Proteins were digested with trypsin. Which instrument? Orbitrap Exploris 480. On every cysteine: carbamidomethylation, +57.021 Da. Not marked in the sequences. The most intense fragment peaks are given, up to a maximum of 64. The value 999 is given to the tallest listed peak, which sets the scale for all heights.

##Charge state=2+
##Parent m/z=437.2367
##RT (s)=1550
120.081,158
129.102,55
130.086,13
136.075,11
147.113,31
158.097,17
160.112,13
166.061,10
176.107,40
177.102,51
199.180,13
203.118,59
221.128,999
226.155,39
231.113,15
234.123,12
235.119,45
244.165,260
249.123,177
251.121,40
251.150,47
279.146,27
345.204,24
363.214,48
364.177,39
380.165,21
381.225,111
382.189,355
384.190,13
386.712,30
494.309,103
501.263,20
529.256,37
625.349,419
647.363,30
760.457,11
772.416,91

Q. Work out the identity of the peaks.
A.
* 147.113 = y1 +K
* 244.165 = y2 +P
* 381.225 = y3 +H
* 494.309 = y4 +I
* 625.349 = y5 +M
* 772.416 = y6 +F
* 386.712 = y6²⁺
* 249.123 = b2 +TF
* 380.165 = b3 +M
* 129.102 = y1-H2O
* 130.086 = y1-NH3
* 226.155 = y2-H2O
* 363.214 = y3-H2O
* 231.113 = b2-H2O
* 221.128 = a2
* 235.119 = internal HP
* 251.150 = internal IH
* 382.189 = internal MIH
* 529.256 = internal FMIH
* 120.081 = F immonium

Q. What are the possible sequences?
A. TFMIHPK [very strong, 99%]

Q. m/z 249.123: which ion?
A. The signal at m/z 249.123 corresponds to b2, namely the first 2 residues (TF), charge 1+.

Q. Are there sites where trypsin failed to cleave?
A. Missed cleavages: none.

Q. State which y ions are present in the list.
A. y1, y2, y3, y4, y5 and y6.